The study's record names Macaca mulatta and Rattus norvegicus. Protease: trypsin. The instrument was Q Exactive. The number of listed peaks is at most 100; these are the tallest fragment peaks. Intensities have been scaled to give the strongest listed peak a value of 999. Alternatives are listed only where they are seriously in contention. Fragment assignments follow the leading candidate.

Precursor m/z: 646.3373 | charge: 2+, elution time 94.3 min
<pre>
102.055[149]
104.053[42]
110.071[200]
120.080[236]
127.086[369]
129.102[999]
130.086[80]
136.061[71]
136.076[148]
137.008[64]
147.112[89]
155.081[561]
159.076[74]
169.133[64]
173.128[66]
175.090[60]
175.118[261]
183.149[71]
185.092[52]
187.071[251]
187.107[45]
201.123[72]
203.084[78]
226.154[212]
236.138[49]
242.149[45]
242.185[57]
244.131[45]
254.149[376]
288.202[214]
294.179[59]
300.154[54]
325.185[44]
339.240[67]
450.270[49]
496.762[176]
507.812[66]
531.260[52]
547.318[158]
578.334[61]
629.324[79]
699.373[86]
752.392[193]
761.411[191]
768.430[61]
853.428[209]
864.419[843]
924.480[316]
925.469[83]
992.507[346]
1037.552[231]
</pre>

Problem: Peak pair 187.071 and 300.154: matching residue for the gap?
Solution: That is a gap of 113.083, so it matches leucine or isoleucine (L/I) (residue mass 113.084).

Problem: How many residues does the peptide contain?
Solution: 12 amino acid residues.

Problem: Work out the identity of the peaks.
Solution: 175.118 y1 +R | 288.202 y2 +L | 547.318 y5 +TSA | 761.411 y7 +DV | 864.419 y8 +C | 992.507 y9 +K | 496.762 y9²⁺ | 187.071 b2 +DA | 300.154 b3 +L | 531.260 b5 +KC | 159.076 a2

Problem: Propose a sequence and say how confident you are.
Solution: DALKCDVTSALR
Confidence: 0.99

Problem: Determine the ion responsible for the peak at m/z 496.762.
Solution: The peak at m/z 496.762 is the ion y9²⁺, which here means the last 9 residues (KCDVTSALR), charge 2+.